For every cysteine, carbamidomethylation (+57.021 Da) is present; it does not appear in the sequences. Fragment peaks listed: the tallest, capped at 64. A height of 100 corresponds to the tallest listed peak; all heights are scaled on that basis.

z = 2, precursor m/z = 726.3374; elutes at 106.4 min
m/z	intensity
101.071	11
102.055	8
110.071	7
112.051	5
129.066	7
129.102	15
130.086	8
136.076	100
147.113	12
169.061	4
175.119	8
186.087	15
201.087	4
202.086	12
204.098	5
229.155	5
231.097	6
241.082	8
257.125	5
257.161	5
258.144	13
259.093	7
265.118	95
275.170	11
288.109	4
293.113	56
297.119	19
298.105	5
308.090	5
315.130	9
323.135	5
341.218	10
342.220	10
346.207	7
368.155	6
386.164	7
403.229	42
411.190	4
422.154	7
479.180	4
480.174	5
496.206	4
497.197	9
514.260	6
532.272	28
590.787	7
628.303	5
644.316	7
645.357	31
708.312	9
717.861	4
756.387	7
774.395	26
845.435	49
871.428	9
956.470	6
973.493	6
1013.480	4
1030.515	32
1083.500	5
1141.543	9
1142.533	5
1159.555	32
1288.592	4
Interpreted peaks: 147.113 -> y1; 275.170 -> y2; 346.207 -> y3; 403.229 -> y4; 532.272 -> y5; 645.357 -> y6; 774.395 -> y7; 845.435 -> y8; 973.493 -> y9; 1030.515 -> y10; 1159.555 -> y11; 1288.592 -> y12; 293.113 -> b2; 422.154 -> b3; 479.180 -> b4; 129.102 -> y1-H2O; 130.086 -> y1-NH3; 257.161 -> y2-H2O; 258.144 -> y2-NH3; 514.260 -> y5-H2O; 756.387 -> y7-H2O; 956.470 -> y9-NH3; 1013.480 -> y10-NH3; 1141.543 -> y11-H2O; 1142.533 -> y11-NH3; 265.118 -> a2; 129.066 -> internal GA; 186.087 -> internal GQ; 201.087 -> internal AE; 231.097 -> internal EE-CO; 241.082 -> internal EE-H2O; 257.125 -> internal GQA; 259.093 -> internal EE; 297.119 -> internal EGQ-H2O; 315.130 -> internal EGQ; 386.164 -> internal EGQA; 101.071 -> Imm-Q; 102.055 -> Imm-E; 136.076 -> Imm-Y
Best match: YEEGQAELEGAQK 0.99
Elemental formula: C61H94N16O25; Calculated mass: 1450.6576 Da; Error: +1.8 ppm; Share of listed intensity explained: 82%; Bond coverage: 12 of 12

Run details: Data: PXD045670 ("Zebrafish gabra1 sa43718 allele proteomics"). The biological material was derived from Danio rerio. The peptides result from digestion with trypsin. Instrument: Q Exactive.